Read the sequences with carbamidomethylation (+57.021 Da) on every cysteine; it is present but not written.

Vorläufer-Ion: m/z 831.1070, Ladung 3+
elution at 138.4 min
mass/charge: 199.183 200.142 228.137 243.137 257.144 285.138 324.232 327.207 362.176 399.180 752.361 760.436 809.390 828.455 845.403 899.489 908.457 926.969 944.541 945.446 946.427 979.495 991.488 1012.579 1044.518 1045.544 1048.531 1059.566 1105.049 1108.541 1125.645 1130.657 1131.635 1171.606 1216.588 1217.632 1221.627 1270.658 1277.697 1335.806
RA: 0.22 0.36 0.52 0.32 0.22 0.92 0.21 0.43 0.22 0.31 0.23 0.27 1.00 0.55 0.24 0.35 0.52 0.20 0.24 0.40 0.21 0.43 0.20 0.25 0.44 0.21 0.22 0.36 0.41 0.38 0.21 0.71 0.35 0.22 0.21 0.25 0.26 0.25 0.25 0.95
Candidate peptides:
  LLPYTPGSDVAGVIEAVGDNASAFK | 90%
Modifications: none
Chemical formula: C112H175N27O37
Error: +14.0 ppm
Share of listed intensity explained: 32%
Bonds covered: 8 of 24
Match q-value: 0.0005
Protein's organism: Homo sapiens
Observed mass: 2490.299 Da
Specificity: one end was not made by the enzyme
Order not fixed by the main ion series: L1-P3, Y4-G12, D19-K25
What each peak is: 752.361 [y7]; 809.390 [y8]; 908.457 [y9]; 979.495 [y10]; 1108.541 [y11]; 1221.627 [y12]; 324.232 [b3]; 1171.606 [b12]; 199.183 [a2]; 228.137 [internal VAG]; 327.207 [internal VAGV]; 362.176 [internal PYT]

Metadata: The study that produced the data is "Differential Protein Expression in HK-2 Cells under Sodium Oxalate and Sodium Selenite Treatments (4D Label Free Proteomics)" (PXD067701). organism=Homo sapiens. Conditions of this sample: strain: HK-2; material: cells. Protease for the digest: trypsin. Measured on Q Exactive (HCD).